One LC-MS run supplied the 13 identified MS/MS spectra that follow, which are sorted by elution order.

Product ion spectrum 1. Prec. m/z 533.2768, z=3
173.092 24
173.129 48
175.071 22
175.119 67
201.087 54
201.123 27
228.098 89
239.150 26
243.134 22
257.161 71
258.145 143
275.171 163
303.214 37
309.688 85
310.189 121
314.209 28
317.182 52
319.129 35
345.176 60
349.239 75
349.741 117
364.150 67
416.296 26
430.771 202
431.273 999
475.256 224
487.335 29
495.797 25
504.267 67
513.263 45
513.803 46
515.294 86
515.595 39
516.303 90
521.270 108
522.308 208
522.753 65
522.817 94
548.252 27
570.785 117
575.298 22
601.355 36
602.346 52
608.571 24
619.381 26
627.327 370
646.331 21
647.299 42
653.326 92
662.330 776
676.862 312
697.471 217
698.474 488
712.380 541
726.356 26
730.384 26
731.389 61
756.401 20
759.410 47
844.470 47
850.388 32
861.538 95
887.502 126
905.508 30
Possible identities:
* SSAVLDHLKAEGDQK [high]
Peaks accounted for:
662.330	b13++
712.380	y13++
627.327	y11++
676.862	y12++
475.256	y13+++
275.171	y2
258.145	y2-NH3
570.785	y10++
653.326	b13-H2O++
228.098	b3-H2O
257.161	y2-H2O
504.267	y9-H2O++
345.176	b4
317.182	a4
647.299	y6
726.356	b14++
175.071	b2

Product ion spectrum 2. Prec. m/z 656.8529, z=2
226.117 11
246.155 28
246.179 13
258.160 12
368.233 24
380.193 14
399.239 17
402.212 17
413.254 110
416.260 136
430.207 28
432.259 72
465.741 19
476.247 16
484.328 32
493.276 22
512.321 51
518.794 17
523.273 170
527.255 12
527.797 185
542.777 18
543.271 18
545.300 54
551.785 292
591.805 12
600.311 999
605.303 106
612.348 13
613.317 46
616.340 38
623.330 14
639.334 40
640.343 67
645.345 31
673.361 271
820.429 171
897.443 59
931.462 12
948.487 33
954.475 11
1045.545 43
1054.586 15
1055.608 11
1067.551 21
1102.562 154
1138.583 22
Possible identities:
* LPGPQFGAEGIAR [high]
Peaks accounted for:
600.311	y12++
551.785	y11++
673.361	y7
820.429	y8
523.273	y10++
1102.562	y11
416.260	y4
640.343	b6
897.443	b9
545.300	y5
1045.545	y10
616.340	y6
948.487	y9
246.155	y2
430.207	int(GPQF)
493.276	b5
1138.583	b12
1067.551	b11
465.741	y9-H2O++
542.777	y11-H2O++
543.271	y11-NH3++
476.247	b5-NH3
380.193	int(PGPQ)
612.348	a6
931.462	y9-NH3
226.117	int(PQ)

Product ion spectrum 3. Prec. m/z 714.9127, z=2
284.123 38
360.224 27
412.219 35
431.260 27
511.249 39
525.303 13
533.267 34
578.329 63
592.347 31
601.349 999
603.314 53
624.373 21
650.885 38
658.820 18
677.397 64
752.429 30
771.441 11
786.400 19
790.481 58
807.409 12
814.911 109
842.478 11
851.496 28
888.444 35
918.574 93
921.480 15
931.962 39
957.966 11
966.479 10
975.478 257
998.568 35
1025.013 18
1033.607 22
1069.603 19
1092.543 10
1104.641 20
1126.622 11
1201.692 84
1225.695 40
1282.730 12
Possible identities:
* AGVPADKIVFAGVGK [high]
Peaks accounted for:
601.349	y12++
918.574	y9
1201.692	y12
677.397	y7
578.329	y6
790.481	y8
1225.695	b13
511.249	b6
284.123	int(PAD)
650.885	y13++
412.219	int(PADK)
998.568	b10
592.347	y12-H2O++
752.429	b8
851.496	b9
360.224	y4
431.260	y5
1033.607	y10
624.373	int(PADKIV)
1104.641	y11
1069.603	b11
525.303	int(PADKI)
1126.622	b12

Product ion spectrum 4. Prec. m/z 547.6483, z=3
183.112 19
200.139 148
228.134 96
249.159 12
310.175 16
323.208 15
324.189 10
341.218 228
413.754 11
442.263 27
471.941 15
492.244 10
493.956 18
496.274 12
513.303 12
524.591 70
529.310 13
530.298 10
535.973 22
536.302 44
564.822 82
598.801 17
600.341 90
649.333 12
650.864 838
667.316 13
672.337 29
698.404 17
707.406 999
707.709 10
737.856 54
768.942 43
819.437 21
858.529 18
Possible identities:
* NLITAPVGTTLDAAKR [fairly high]
Peaks accounted for:
707.406	y14++
650.864	y13++
341.218	b3
200.139	a2
228.134	b2
600.341	y12++
564.822	y11++
442.263	b4
698.404	y14-H2O++
471.941	y14+++
323.208	b3-H2O
513.303	b5
496.274	b5-NH3
324.189	b3-NH3

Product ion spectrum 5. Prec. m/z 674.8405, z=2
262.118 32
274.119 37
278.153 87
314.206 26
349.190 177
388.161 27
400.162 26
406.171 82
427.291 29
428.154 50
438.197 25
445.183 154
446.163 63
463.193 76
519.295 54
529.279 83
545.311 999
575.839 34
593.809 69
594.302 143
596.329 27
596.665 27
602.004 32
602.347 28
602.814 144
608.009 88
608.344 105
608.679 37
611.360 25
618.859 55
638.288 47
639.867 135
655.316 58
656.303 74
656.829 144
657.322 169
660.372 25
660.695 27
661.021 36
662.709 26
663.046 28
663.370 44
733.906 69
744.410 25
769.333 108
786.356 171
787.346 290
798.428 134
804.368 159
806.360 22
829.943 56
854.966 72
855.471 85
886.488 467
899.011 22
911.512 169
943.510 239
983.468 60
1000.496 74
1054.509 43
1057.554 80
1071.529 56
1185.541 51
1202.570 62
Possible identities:
* GSFNGPLMPVAMK [high]
Peaks accounted for:
545.311	y5
886.488	y8
787.346	b8-NH3
943.510	y9
349.190	y3
786.356	b8-H2O
804.368	b8
445.183	b5-H2O
602.814	y11++
594.302	y11-NH3++
278.153	y2
529.279	y10++
406.171	b4
1057.554	y10
463.193	b5
656.303	b7-NH3
1000.496	b10
446.163	b5-NH3
1202.570	b12
983.468	b10-NH3
655.316	b7-H2O
1071.529	b11
1185.541	b12-NH3
1054.509	b11-NH3
274.119	b3-H2O
262.118	int(FN)
388.161	b4-H2O

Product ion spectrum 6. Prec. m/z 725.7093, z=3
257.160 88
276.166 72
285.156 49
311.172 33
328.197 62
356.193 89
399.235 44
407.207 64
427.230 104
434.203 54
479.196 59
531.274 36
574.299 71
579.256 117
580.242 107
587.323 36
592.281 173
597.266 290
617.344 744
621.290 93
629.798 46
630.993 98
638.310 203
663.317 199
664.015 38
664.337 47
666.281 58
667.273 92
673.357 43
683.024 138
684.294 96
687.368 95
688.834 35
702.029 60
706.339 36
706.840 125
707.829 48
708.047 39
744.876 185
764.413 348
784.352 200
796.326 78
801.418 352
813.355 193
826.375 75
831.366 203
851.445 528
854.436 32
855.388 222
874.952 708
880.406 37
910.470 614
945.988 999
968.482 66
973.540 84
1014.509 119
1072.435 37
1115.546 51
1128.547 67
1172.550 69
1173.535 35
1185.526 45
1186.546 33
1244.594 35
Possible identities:
* AGGVAAFIDAEHALDVTYAKR [fairly high]
Peaks accounted for:
945.988	y17++
874.952	y15++
910.470	y16++
801.418	y14++
744.876	y13++
683.024	y19+++
427.230	b6
687.368	y12++
356.193	b5
257.160	a4
574.299	b7
328.197	a5
702.029	y20+++
285.156	b4
399.235	a6
664.015	y18+++
587.323	y10++
311.172	y5-NH3++

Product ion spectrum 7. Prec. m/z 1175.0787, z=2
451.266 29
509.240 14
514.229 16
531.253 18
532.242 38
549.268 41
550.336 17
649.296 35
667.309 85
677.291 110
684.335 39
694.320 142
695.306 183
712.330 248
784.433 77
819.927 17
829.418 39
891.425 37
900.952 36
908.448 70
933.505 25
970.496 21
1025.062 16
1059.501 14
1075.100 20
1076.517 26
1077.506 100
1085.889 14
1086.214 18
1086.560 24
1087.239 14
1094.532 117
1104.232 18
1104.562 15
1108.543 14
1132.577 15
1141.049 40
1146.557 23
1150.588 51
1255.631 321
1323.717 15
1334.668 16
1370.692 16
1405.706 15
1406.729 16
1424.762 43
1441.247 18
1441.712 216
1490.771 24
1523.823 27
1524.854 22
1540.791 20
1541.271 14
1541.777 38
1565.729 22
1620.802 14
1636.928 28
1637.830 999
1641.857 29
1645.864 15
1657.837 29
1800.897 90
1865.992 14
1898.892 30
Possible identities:
* TGYNLYPVWSPTGESFVYLR [fairly high]
Peaks accounted for:
1637.830	y14
1255.631	y11
712.330	b6
1441.712	y12
695.306	b6-NH3
694.320	b6-H2O
1094.532	b9
1077.506	b9-NH3
1800.897	y15
784.433	y6
908.448	b8
1150.588	y10-H2O
549.268	b5
684.335	a6
532.242	b5-NH3
891.425	b8-NH3
900.952	y15++
1898.892	b17
451.266	y3
1076.517	b9-H2O
1565.729	b14
970.496	y8
1540.791	y13
531.253	b5-H2O
550.336	y4
1620.802	y14-NH3

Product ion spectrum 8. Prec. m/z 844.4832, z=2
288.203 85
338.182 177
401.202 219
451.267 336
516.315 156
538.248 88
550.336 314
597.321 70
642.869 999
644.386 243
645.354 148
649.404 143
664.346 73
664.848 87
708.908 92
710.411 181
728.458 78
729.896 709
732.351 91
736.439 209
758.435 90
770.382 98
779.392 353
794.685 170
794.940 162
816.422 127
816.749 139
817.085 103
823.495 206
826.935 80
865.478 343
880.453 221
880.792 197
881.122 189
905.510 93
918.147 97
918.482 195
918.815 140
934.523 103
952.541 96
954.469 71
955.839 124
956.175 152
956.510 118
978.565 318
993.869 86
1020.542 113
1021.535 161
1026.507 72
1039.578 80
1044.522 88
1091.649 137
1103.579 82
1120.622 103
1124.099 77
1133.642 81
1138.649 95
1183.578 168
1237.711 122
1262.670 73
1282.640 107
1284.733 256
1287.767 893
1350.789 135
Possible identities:
* ASLEPVLLESVVLYR [high]
Peaks accounted for:
1287.767	y11
865.478	y7
451.267	y3
978.565	y8
550.336	y4
644.386	y11++
401.202	b4
736.439	y6
823.495	b8
710.411	b7
338.182	y2
649.404	y5
1091.649	y9
1350.789	b13
1237.711	b12
1120.622	b11-H2O
934.523	b9-H2O
952.541	b9
1138.649	b11
708.908	y12++
1039.578	b10
597.321	b6

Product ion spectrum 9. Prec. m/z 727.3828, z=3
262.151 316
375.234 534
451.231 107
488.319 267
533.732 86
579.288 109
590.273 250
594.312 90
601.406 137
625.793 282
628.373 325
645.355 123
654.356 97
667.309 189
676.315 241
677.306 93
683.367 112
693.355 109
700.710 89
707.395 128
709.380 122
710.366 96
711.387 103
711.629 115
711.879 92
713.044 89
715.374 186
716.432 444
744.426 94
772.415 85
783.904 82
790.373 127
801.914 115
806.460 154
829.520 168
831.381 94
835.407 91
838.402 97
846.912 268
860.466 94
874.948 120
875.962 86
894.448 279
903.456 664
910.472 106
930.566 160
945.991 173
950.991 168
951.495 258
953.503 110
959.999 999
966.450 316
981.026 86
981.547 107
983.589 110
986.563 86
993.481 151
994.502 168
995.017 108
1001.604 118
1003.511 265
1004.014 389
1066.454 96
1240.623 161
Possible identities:
* ASFHPENDPALATLDLLLSR [high]
Peaks accounted for:
959.999	b18++
903.456	b17++
375.234	y3
716.432	y6
1004.014	b19++ isotope
262.151	y2
625.793	b12++
894.448	b17-H2O++
846.912	b16++
488.319	y4
1003.511	b19++
951.495	b18-NH3++
590.273	b11++
676.315	b13++
667.309	b13-H2O++
950.991	b18-H2O++
829.520	y7
994.502	b19-H2O++
930.566	y8
601.406	y5
790.373	b15++
1001.604	y9
983.589	y9-H2O
995.017	b19-NH3++
838.402	b16-NH3++
1066.454	b10
860.466	y16-H2O++
533.732	b10++

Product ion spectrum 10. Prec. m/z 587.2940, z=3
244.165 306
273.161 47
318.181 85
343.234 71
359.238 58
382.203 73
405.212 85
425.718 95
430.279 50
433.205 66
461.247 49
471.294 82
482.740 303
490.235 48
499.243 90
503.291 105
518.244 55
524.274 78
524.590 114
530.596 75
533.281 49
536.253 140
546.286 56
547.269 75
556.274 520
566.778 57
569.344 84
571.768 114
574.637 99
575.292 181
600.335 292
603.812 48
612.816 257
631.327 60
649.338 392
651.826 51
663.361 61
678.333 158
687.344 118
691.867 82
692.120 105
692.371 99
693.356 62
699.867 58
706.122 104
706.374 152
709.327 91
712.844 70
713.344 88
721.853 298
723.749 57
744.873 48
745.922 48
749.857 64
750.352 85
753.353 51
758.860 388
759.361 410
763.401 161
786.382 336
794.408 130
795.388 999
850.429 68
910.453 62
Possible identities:
* GLFSMLFNSYEQVPK [high]
Peaks accounted for:
795.388	y13++
556.274	y9++
649.338	b6
786.382	y13-H2O++
244.165	y2
482.740	y8++
721.853	y12++
600.335	y5
612.816	y10++
763.401	y6
678.333	y11++
536.253	b5
425.718	y7++
713.344	y12-NH3++
318.181	b3
405.212	b4
471.294	y4
547.269	y9-H2O++
530.596	y13+++
382.203	y6++
343.234	y3
712.844	y12-H2O++
850.429	y7
910.453	b8
631.327	b6-H2O
518.244	b5-H2O
603.812	y10-H2O++

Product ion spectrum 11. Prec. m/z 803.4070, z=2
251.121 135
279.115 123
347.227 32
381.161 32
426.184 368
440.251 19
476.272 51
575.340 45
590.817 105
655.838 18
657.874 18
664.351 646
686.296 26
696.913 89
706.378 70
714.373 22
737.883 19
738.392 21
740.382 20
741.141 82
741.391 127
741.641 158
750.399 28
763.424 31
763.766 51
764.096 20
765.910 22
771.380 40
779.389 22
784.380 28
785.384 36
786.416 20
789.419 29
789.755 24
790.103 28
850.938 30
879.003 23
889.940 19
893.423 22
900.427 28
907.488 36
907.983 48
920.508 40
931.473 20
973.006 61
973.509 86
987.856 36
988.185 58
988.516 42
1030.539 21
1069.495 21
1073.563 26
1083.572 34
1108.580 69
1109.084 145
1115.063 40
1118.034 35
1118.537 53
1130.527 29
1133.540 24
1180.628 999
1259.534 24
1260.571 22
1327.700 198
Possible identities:
* MFFPYLTMVESLK [high]
Peaks accounted for:
1180.628	y10
664.351	y11++
426.184	b3
1327.700	y11
251.121	a2
279.115	b2
590.817	y10++
706.378	y6
476.272	y4
575.340	y5
920.508	y8
1083.572	y9
347.227	y3
1130.527	b9
789.419	y7-H2O
900.427	b7
686.296	b5
737.883	y12++
655.838	y11-NH3++

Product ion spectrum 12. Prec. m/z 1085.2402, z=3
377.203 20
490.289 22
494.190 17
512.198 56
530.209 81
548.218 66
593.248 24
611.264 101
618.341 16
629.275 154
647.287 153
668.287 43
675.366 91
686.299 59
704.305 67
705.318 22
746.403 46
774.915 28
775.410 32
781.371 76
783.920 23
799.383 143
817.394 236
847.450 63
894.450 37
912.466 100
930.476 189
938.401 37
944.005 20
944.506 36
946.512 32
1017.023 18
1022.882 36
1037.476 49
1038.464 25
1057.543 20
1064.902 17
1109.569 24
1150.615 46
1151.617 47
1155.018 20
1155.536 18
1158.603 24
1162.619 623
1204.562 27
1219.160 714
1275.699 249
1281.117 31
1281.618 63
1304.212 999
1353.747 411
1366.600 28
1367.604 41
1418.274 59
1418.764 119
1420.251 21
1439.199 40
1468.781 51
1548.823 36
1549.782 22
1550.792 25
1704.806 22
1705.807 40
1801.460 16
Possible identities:
* STETEVGIIPIDAIFTPINKVNYFVESTR [fairly high]
Peaks accounted for:
1304.212	y23++
1219.160	y21++
1162.619	y20++
1353.747	y24++
1275.699	y22++
817.394	b8
930.476	b9
629.275	b6-H2O
647.287	b6
799.383	b8-H2O
1418.764	y25++ isotope
912.466	b9-H2O
530.209	b5-H2O
704.305	b7
548.218	b5
686.299	b7-H2O
1418.274	y25++
1468.781	y26++
1548.823	y13-H2O
775.410	y13-NH3++
774.915	y13-H2O++
783.920	y13++
1057.543	y18++

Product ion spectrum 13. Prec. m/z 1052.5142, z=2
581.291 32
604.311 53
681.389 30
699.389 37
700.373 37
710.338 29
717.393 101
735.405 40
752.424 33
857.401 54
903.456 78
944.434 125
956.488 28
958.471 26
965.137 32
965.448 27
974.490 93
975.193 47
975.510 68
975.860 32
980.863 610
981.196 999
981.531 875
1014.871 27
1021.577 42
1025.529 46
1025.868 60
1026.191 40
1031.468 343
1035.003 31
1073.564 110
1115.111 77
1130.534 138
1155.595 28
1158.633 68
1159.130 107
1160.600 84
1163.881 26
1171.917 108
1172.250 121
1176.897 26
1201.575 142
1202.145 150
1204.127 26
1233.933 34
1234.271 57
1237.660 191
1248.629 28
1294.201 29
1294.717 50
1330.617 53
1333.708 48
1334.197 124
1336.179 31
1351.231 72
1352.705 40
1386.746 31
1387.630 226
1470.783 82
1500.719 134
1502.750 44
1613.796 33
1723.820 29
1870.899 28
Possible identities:
* SQQFILGEAVSSFEEAFSK [high]
Peaks accounted for:
1031.468	y9
1387.630	y13
1201.575	y11
1130.534	y10
1500.719	y14
944.434	y8
1073.564	b10
717.393	b6
974.490	b9
1160.600	b11
903.456	b8
857.401	y7
1330.617	y12
604.311	b5
700.373	b6-NH3
699.389	b6-H2O
1613.796	y15
581.291	y5
1723.820	b16
710.338	y6
956.488	b9-H2O
1870.899	b17

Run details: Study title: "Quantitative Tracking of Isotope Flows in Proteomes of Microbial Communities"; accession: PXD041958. The study develops a proteomic stable isotope probing method that identifies and quantifies 15N incorporation into thousands of proteins from microbial community samples. It was validated with acid mine drainage biofilm standards of known 15N enrichment and then used to follow 15N flow from established into regrowing biofilms over time. These runs are repeat injections of one dynamic SIP sample at the first time point. Experimental condition: organism: acid mine drainage microbial community; material: biofilm; time: time point 0; setting: laboratory bioreactor, 40 °C, aerobic. Digestion: trypsin. Setup: LTQ Orbitrap Velos, CID.